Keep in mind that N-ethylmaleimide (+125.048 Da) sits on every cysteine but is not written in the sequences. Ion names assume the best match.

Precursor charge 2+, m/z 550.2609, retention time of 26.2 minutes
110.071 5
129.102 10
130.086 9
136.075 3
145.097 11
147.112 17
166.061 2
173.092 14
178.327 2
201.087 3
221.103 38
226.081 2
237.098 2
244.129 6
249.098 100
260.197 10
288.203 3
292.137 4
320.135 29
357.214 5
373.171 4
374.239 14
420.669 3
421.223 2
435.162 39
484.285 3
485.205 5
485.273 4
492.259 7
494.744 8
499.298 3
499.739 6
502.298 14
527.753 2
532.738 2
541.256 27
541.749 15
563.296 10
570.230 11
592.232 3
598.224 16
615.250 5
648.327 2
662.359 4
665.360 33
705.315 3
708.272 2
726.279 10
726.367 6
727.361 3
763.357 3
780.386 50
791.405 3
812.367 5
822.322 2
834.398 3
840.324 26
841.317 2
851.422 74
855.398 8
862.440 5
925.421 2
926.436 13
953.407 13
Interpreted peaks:
ion	m/z
y1 +K	147.112
y2 +L	260.197
y3 +N	374.239
y4 +Q	502.298
y5 +Y	665.360
y6 +D	780.386
y7 +A	851.422
y8++ +H	494.744
b2 +[-17.0265]-QH	249.098
b3 +A	320.135
b4 +D	435.162
b5 +Y	598.224
b6 +Q	726.279
b7 +N	840.324
b7++	420.669
b8 +L	953.407
y1-H2O	129.102
y1-NH3	130.086
y3-NH3	357.214
y4-H2O	484.285
y4-NH3	485.273
y5-NH3	648.327
y6-NH3	763.357
y7-NH3	834.398
b6-H2O	708.272
b7-H2O	822.322
a2	221.103
a3	292.137
a5	570.230
prec-H2O++	541.256
prec-NH3++	541.749
immonium H	110.071
immonium Y	136.075
Possible peptides: {"[-17.0265]-QHADYQNLK": "very strong, 99%"}
Mods: cyclisation to pyroglutamate on the N-terminus | Molecular formula: C48H70N14O16 | Mass error: -2.0 ppm | Backbone bonds with an ion: 8 of 8 | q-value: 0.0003

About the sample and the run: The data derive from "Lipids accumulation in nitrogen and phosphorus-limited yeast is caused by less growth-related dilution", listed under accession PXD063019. Species in the dataset: Yarrowia lipolytica and Rhodotorula toruloides. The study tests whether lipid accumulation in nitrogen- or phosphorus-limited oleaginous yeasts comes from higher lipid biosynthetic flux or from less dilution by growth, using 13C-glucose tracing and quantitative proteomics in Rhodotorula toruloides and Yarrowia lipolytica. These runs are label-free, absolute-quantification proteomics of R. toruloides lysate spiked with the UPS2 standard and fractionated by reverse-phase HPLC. Conditions of this sample: strain: IFO0880; material: cells; method: label-free data-dependent acquisition, Orbitrap Fusion Lumos. The digest was prepared with trypsin. These are HCD spectra.